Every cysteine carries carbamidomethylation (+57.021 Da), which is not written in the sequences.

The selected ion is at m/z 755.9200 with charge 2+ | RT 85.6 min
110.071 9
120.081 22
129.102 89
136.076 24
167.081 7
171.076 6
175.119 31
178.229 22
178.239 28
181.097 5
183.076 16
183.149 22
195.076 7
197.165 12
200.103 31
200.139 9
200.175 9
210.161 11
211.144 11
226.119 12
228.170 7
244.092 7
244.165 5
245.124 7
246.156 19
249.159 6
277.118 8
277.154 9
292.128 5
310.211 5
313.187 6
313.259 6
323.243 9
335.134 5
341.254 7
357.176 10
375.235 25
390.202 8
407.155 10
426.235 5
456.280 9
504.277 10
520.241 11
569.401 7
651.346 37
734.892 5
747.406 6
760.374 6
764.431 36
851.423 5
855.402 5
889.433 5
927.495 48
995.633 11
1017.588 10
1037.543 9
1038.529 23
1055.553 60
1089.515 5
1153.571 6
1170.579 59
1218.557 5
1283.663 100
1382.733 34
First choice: KVLDQYIFELSR
Certainty: very strong
Competing matches: none
Modifications: none
Chemical formula: C70H111N17O20
Monoisotopic mass: 1509.8191 Da
Precursor error: +4.2 ppm
Cleavages seen: 10 of 11
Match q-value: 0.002
From protein: Vitamin D-binding protein (GC, Q3MHN5)
Position in protein: 340-351
Ions assigned: F immonium = 120.081 | Y immonium = 136.076 | y1 = 175.119 | a2 = 200.175 | b2-H2O = 210.161 | b2-NH3 = 211.144 | b2 = 228.170 | int(DQ) = 244.092 | y2-NH3 = 245.124 | int(YI-CO) = 249.159 | int(FE) = 277.118 | int(YI) = 277.154 | int(QY) = 292.128 | a3 = 313.259 | b3-H2O = 323.243 | b3 = 341.254 | int(LDQ) = 357.176 | y3 = 375.235 | int(IFE) = 390.202 | int(DQY) = 407.155 | b4 = 456.280 | y4 = 504.277 | int(LDQY) = 520.241 | y5 = 651.346 | b6 = 747.406 | y6 = 764.431 | y7 = 927.495 | y8-H2O = 1037.543 | y8-NH3 = 1038.529 | y8 = 1055.553 | y9 = 1170.579 | y10 = 1283.663 | y11 = 1382.733

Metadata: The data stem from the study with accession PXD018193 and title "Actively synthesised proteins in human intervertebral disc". Sample source (organism): Homo sapiens. Sample conditions: material: nucleus pulposus; clinical group: adolescent idiopathic scoliosis (young, non-degenerated); treatment: ex vivo explant culture with heavy arginine and lysine in hypoxia (1% oxygen); time: 7 days; medium: arginine- and lysine-free alpha-MEM with 10% dialysed FBS, Arg6 and Lys4. Enzymatic digestion was performed using trypsin. Tandem mass spectra were obtained on Orbitrap Fusion Lumos by means of HCD fragmentation.